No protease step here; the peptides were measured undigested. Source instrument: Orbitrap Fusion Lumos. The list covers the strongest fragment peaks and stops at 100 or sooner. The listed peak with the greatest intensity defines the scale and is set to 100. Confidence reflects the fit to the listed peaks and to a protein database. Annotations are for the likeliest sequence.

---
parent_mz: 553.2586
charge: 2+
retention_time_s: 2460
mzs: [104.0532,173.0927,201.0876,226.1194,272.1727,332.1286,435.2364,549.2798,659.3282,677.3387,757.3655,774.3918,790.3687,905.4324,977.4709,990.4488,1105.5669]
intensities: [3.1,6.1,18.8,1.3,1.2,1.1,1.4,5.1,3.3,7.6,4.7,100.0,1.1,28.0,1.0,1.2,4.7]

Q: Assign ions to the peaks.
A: 272.1727 = y2 +RP, 435.2364 = y3 +Y, 549.2798 = y4 +N, 677.3387 = y5 +Q, 774.3918 = y6 +P, 905.4324 = y7 +M, 201.0876 = b2 +AE, 332.1286 = b3 +M, 990.4488 = b8, 757.3655 = y6-NH3, 173.0927 = a2, 226.1194 = PQ internal, 659.3282 = PQNYR internal, 104.0532 = immonium M

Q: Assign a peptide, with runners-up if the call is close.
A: AEMPQNYRP
Confidence: confident
Could also be: none close